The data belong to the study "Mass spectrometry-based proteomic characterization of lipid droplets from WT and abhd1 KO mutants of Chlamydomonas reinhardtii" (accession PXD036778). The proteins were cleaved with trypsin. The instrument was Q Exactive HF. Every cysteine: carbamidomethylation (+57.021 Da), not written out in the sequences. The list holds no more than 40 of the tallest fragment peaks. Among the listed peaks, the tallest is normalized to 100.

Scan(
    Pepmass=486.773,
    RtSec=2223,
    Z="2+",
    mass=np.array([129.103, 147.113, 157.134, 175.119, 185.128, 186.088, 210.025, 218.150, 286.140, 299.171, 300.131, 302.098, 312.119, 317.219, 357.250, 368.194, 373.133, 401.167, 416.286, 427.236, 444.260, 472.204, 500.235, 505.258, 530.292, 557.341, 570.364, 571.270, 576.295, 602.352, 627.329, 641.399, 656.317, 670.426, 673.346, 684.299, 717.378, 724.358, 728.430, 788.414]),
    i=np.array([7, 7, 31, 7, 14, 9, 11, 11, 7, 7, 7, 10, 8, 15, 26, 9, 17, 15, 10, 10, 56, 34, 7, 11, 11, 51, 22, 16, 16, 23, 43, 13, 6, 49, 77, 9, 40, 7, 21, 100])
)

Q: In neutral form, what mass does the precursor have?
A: Subtract 1.00728 from the m/z and multiply the result by 2: 971.531 Da.

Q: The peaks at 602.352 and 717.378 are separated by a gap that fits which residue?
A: The observed gap, 115.026, agrees with the residue mass of aspartate (D), 115.027.

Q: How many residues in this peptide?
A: Residues: 10.

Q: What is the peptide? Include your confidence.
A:
1. ALADADVVAK: 99%

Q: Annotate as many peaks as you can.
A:
  147.113 y1
  218.150 y2
  317.219 y3
  416.286 y4
  602.352 y6
  717.378 y7
  788.414 y8
  185.128 b2
  129.103 y1-H2O
  157.134 a2
  286.140 int ADV
  302.098 int DAD
  373.133 int ADAD
  401.167 int DADV
Likely also present: GGGQIIPTAR, 2+, precursor 485.28. Ions: y1 175.119, b4 300.131, y4 444.260, y5 557.341, y6 670.426